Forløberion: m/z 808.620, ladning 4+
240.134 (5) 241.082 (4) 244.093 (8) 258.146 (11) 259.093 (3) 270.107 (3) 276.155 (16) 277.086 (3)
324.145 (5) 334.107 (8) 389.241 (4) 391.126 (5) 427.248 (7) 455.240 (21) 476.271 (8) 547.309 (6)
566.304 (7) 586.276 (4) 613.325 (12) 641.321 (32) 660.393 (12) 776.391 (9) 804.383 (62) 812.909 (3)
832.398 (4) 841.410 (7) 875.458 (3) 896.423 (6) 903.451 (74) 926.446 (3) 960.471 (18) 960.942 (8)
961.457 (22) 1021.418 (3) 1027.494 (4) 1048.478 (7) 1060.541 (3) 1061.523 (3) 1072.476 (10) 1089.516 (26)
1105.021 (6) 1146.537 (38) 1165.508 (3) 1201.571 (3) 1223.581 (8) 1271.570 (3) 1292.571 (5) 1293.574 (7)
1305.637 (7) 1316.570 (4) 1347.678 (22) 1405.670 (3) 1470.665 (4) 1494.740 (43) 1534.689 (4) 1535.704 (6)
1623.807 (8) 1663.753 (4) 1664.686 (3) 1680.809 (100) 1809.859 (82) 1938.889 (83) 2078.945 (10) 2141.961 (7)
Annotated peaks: 241.082 [int. EE-18], 244.093 [int. GEG], 258.146 [y2-18], 259.093 [int. EE], 276.155 [y2], 277.086 [int. M(+15.99)E], 324.145 [int. HW], 334.107 [int. EGM(+15.99)], 389.241 [y3], 391.126 [int. GEGM(+15.99)], 427.248 [a4], 455.240 [b4], 476.271 [y4], 547.309 [y5], 566.304 [y10^2+], 586.276 [int. VHWY], 613.325 [a5], 641.321 [b5], 660.393 [y6], 776.391 [a6], 804.383 [b6], 832.398 [y15-17^2+], 875.458 [a7], 896.423 [y16-18^2+], 903.451 [b7], 960.471 [b8], 960.942 [y17-18^2+], 1061.523 [a9], 1089.516 [b9], 1146.537 [b10], 1293.574 [b11], 1347.678 [y12], 1494.740 [y13], 1680.809 [y15], 1809.859 [y16], 1938.889 [y17], 2078.945 [y19-64]
Matches: {"AFVHWYVGEGM(+15.99)EEGEFSEAREDLASLEK": 0.99}
Modified residues: oxidation on M11
Calculated mass: 3230.4503 Da
Neutral mass: 3230.451 Da

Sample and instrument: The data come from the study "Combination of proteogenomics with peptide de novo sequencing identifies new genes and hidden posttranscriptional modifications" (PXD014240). Species of origin: Sordaria macrospora. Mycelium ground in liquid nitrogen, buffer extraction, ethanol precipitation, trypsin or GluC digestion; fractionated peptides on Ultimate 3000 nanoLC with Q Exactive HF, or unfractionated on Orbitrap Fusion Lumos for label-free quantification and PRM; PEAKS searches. Recorded for this sample: strain: R19027 (wild type); genotype: wild type; genome: PRJNA391581; material: mycelium; time: 7 days; medium: BMM liquid medium; method: trypsin digestion, pH 8. Peptides were generated by digestion with trypsin.